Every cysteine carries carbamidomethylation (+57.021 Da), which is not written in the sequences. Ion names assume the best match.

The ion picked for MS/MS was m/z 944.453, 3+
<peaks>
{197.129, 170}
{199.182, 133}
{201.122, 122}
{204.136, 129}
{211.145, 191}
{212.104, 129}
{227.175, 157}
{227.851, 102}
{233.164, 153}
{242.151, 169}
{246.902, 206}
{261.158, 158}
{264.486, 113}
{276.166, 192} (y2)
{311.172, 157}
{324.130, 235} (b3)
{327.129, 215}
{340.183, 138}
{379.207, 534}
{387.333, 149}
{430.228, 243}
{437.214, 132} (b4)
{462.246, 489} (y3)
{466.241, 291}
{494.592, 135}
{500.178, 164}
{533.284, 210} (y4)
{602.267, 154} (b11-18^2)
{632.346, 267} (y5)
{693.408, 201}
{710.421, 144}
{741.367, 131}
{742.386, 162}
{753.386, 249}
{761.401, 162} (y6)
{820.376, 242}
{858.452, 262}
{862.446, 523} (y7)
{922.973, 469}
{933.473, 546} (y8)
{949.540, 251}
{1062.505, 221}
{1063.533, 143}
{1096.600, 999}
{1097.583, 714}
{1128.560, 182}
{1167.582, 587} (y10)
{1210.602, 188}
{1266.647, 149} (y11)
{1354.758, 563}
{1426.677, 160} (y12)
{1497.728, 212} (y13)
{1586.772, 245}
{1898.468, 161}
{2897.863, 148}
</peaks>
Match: DHAIAATFFSCIACVAYATEVAWTR - firm
PTMs: only the fixed ones; Elemental formula: C127H187N33O37S2; Backbone bonds with an ion: 13 of 24; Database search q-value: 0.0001; Protein: Myeloid-associated differentiation marker (MYADM, Q96S97); Organism: Homo sapiens; Order not fixed by the main ion series: D1-A3, A5-I12, A16-Y17, T24-R25

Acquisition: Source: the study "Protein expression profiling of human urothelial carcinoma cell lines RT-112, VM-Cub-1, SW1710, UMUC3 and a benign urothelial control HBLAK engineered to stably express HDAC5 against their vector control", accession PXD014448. Source species: Homo sapiens. Sample details: strain: UM-UC-3; material: cultured cells; genotype: HDAC5 overexpression (lentiviral); health: urothelial carcinoma; medium: DMEM GlutaMAX with 10% fetal calf serum. Enzyme used for proteolysis: trypsin. Acquisition details: instrument Q Exactive, fragmentation HCD.